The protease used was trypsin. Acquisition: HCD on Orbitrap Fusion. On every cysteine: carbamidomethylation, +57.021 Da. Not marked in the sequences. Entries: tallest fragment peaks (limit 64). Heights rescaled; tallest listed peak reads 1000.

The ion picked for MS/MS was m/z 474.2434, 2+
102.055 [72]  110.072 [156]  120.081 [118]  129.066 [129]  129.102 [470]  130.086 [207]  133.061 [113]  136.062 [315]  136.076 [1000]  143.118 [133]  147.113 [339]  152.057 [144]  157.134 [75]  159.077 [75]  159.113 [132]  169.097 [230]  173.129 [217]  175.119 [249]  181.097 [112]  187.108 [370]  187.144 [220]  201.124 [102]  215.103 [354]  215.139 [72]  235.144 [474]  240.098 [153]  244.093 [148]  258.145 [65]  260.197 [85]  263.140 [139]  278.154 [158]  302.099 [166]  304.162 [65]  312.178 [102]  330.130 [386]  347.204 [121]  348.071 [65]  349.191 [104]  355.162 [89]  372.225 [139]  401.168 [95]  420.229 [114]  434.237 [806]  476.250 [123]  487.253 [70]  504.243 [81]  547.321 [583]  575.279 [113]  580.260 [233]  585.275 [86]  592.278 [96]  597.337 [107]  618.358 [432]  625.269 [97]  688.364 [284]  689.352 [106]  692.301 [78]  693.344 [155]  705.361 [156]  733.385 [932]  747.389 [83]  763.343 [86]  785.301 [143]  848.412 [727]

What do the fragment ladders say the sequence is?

From precursor m/z 474.2434 and charge 2+, the neutral mass comes to 946.472 Da.

The y ladder begins at 19.018 (water plus a proton) and is read from the C-terminus:
y1 175.119: +156.101 = R
y3 347.204: +172.085 = maybe A + T; order not shown
y4 434.237: +87.033 = S
y5 547.321: +113.084 = L/I
y6 618.358: +71.037 = A
y7 733.385: +115.027 = D
y8 848.412: +115.027 = D
Remainder from the last y ion to MH+: 99.07 = V

Here is the b series, read from the N-terminus and starting from a proton (1.007):
b2 215.103: +214.096 = maybe D + V; order not shown
b3 330.130: +115.027 = D
b4 401.168: +71.038 = A

So far the sequence reads VDDALS{172.085}R, with masses in place of the unread parts. L = Leu or Ile.

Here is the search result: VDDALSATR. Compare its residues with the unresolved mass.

AT accounts for the 172.085 gap (calc. 172.085).
The peptide's calculated mass is 946.472 Da.

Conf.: 0.99
Assignments: 175.119 (y1), 187.108 (a2), 215.103 (b2), 302.099 (int. DDA), 330.130 (b3), 347.204 (y3), 401.168 (b4), 434.237 (y4), 547.321 (y5), 618.358 (y6), 733.385 (y7), 848.412 (y8)